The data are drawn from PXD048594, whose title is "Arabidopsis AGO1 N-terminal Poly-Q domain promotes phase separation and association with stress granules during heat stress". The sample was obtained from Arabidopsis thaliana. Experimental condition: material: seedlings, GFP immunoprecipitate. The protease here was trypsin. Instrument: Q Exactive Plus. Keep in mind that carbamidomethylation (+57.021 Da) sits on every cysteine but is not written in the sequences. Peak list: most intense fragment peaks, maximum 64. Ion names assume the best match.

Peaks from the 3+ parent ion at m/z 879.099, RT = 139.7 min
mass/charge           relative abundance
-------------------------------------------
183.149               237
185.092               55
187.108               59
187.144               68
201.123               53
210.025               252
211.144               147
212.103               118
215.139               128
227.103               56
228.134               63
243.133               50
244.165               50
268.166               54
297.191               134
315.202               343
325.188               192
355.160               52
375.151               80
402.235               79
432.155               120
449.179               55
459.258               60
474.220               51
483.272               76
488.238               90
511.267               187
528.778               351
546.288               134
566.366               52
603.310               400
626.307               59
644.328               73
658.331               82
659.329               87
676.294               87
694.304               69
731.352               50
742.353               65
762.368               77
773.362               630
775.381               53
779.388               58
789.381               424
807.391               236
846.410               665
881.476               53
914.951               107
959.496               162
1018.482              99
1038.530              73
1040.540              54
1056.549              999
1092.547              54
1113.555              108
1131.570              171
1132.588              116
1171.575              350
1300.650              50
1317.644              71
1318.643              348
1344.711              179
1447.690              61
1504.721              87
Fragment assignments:
- 183.149: internal PL-CO
- 185.092: internal SP
- 187.144: a2
- 201.123: y2-NH3
- 211.144: internal PL
- 212.103: internal PGG
- 215.139: b2
- 228.134: internal GGL
- 244.165: a3
- 268.166: internal PLG
- 297.191: y3-H2O
- 315.202: y3
- 325.188: internal PGGL
- 375.151: internal TGTD
- 402.235: y4
- 449.179: internal WFD
- 459.258: y5
- 488.238: b5
- 511.267: internal PGGLW
- 528.778: y11^2
- 546.288: y6
- 603.310: y7
- 644.328: b7
- 658.331: internal PGGLWF
- 779.388: a8
- 789.381: y8
- 807.391: b8
- 846.410: y9
- 914.951: y18^2
- 959.496: y10
- 1018.482: b11
- 1038.530: y11-H2O
- 1056.549: y11
- 1113.555: b12-H2O
- 1131.570: b12
- 1171.575: y12
- 1317.644: b13
- 1318.643: y13
- 1504.721: y14
Ranking:
* LTGTDVGYPGGLWFDPLGWGSGSPAK (prob. 99%)
Mods: none; Theoretical neutral mass: 2634.2755 Da; Share of listed intensity explained: 74%; Bond coverage: 17 of 25; Order not fixed by the main ion series: L1-T2, G3-D5, V6-G7, P9-G11, P24-K26